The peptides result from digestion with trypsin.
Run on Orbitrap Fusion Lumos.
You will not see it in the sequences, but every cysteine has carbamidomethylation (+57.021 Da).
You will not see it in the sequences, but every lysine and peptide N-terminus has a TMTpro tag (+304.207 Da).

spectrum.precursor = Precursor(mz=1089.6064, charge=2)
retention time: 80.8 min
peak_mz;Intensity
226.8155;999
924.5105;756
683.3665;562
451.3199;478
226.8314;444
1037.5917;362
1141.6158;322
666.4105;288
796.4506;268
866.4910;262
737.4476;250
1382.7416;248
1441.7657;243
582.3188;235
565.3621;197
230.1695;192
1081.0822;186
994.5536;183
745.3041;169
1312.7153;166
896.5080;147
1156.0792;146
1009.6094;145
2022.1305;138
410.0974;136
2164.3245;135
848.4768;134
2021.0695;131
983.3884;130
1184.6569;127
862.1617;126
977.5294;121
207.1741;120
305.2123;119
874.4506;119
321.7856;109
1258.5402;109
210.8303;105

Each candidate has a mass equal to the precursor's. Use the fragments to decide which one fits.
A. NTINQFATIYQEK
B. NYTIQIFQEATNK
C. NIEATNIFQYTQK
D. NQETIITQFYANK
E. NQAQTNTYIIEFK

NYTIQIFQEATNK (B). The number of matched b and y ions is 1 for A, 15 for B, 1 for C, 2 for D and 1 for E.

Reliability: very strong
Labelled peaks: 305.21 = whole tag | 451.32 = y1 | 565.36 = y2 | 582.32 = b2 | 666.41 = y3 | 683.37 = b3 | 737.45 = y4 | 796.45 = b4 | 848.48 = y5-H2O | 866.49 = y5 | 924.51 = b5 | 977.53 = y6-NH3 | 994.55 = y6 | 1037.59 = b6 | 1081.08 = precursor-NH3++ | 1141.62 = y7 | 1184.66 = b7 | 1312.72 = b8 | 1441.77 = b9